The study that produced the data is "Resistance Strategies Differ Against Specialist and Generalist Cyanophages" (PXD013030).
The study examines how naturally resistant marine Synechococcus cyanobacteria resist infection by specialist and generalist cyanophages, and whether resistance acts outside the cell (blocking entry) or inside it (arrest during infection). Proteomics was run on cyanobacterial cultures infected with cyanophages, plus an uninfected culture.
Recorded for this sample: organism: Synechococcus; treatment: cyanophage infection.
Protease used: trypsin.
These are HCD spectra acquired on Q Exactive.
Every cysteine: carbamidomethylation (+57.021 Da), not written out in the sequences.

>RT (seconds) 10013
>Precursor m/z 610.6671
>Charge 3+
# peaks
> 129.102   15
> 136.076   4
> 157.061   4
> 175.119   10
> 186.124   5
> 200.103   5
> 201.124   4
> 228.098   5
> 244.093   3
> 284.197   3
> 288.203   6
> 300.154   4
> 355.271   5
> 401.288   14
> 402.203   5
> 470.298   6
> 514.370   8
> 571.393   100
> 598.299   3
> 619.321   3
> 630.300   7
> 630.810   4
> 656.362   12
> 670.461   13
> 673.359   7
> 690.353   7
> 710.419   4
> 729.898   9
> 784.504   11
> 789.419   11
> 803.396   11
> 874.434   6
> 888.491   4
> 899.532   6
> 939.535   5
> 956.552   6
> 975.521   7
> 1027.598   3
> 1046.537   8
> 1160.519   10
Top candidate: KLLDEGM(+15.99)AGDNVGLLLR
How sure: 99%
PTMs: oxidation on M7
Calculated mass: 1828.9717 Da
Precursor error: +4.3 ppm
Intensity explained: 69%
Backbone bonds with an ion: 13 of 16
Precursor neutral mass: 1828.979 Da
Explained peaks:
y1 175.12
internal-AGD 244.09
internal-GLL 284.20
y2 288.20
b3 355.27
y3 401.29
b7^2 402.20
b4 470.30
y4 514.37
y5 571.39
b12^2 630.30
b6 656.36
y6 670.46
y7 784.50
b7 803.40
b8 874.43
y8 899.53
y9-NH3 939.54
y9 956.55
y10 1027.60
b11 1160.52